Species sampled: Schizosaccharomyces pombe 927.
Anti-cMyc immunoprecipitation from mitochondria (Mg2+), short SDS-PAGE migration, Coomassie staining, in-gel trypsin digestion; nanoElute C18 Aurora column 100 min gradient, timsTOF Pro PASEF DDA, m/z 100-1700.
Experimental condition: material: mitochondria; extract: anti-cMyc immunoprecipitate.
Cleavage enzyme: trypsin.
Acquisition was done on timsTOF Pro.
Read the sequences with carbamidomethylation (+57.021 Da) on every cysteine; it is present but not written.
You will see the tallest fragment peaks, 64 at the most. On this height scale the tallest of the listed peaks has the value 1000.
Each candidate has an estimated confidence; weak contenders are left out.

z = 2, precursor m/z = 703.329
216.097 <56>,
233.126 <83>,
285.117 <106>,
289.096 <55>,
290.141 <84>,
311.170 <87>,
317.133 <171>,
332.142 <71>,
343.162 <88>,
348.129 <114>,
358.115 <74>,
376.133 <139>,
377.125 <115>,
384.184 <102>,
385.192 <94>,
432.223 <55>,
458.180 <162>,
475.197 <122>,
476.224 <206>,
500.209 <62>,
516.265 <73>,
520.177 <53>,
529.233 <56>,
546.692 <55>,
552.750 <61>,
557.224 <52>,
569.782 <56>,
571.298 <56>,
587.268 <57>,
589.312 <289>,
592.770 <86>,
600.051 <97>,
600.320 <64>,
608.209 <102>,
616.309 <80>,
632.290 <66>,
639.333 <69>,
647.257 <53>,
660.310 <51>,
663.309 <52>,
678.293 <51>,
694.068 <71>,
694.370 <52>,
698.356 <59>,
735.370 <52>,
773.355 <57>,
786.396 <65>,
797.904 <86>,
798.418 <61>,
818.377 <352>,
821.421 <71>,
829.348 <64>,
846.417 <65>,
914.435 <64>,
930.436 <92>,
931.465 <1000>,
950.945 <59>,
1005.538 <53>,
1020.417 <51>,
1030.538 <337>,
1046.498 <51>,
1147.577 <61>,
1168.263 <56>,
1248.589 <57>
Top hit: SAGCVINDLWDR (0.99)
PTMs: only the fixed ones
Calculated monoisotopic mass: 1404.6456 Da
Matched intensity: 47%
Bonds covered: 7 of 11
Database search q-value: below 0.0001
Observed mass: 1404.643 Da
Order taken from the database: S1-G3, N7-D8, D11-R12
Peaks accounted for: b(3) = 216.10; int AGC = 289.10; y(2) = 290.14; int IND = 343.16; b(4)-H2O = 358.12; b(4) = 376.13; b(5) = 475.20; y(3) = 476.22; y(4)-H2O = 571.30; y(9)-NH3 2+ = 587.27; y(4) = 589.31; y(6) = 818.38; y(7)-NH3 = 914.44; b(9) = 930.44; y(7) = 931.47; y(8) = 1030.54